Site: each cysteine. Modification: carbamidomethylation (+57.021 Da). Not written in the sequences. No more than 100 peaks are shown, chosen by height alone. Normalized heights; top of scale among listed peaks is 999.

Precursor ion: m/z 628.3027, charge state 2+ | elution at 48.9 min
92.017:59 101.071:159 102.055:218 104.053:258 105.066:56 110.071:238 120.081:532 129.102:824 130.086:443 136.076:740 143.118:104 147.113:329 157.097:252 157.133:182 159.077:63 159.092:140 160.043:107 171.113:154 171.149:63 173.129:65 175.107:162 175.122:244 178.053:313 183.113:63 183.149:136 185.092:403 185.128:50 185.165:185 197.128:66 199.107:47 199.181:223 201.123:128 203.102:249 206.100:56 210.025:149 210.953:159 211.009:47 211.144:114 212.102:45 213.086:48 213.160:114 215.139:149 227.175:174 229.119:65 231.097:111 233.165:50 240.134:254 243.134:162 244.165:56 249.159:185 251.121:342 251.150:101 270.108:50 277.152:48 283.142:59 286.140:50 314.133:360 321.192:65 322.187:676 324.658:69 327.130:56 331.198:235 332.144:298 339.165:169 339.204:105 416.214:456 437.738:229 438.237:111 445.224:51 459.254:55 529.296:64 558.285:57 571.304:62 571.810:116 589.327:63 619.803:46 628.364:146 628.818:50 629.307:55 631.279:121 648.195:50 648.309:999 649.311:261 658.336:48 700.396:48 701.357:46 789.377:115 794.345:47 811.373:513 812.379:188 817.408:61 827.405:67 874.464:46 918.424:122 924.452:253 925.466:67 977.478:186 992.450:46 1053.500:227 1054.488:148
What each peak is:
175.12  y1 +R
322.19  y2 +F
648.31  y5 +PND
324.66  y5++
811.37  y6 +Y
924.45  y7 +L
1053.50  y8 +Q(deam)
203.10  b2 +TT
332.14  b3 +Q(deam)
445.22  b4 +L
631.28  y5-NH3
794.35  y6-NH3
185.09  b2-H2O
314.13  b3-H2O
175.11  a2
327.13  internal-PND
120.08  imm. F
136.08  imm. Y
649.31  y5 iso1
812.38  y6 iso1
Leading candidate: TTQ(deam)LYPNDFR (firm, 99%)
Elemental formula: C56H82N14O19
Calculated mass: 1254.5881 Da
Precursor error: +2.2 ppm
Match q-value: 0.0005
Observed mass: 1254.591 Da
Order taken from the database: P6-D8

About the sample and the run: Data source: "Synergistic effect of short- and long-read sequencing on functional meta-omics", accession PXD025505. Recorded for this sample: organism: human gut metagenome; material: feces; clinical group: healthy; extract: protein fraction from sequential DNA/RNA/protein extraction, in-gel tryptic digest. The proteins underwent trypsin digestion. The mass spectrometer was Q Exactive HF.